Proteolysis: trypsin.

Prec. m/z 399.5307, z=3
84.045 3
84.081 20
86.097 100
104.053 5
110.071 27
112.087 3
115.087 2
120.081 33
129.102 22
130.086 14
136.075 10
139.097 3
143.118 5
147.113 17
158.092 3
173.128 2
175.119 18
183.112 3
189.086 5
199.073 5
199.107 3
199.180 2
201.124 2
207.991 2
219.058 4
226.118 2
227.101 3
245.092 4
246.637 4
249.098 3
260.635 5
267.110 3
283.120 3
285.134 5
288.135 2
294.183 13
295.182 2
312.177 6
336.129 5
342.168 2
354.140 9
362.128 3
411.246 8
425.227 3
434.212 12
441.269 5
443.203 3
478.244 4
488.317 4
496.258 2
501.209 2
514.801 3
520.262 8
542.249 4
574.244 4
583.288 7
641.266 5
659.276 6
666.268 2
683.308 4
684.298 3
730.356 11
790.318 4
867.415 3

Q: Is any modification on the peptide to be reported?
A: No modification to report.

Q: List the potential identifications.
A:
  ISEHFSAMFK (99%)

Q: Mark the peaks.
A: L/I immonium = 86.10; F immonium = 120.08; H immonium = 110.07; y1-18 = 129.10; K-17 immonium = 84.08; y1 = 147.11; y1-17 = 130.09; y2 = 294.18; y7(2+) = 434.21; y6 = 730.36; internal-SEH = 354.14; y5 = 583.29; internal-HF = 285.13; internal-SEH-18 = 336.13; M immonium = 104.05; b6-18 = 683.31; y4-18 = 478.24; y9(2+) = 542.25; y7 = 867.42; b2-18 = 183.11; internal-EH-18 = 249.10; b8-18(2+) = 443.20; E-18 immonium = 84.05; internal-EH = 267.11; a2 = 173.13; b2 = 201.12; y4 = 496.26; internal-SEHF = 501.21

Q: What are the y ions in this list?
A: y1, y2, y4, y5, y6, y7 and y9.

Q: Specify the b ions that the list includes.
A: b2.

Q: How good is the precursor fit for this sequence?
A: Referenced to the computed m/z of 399.5305, the error is +0.6 ppm.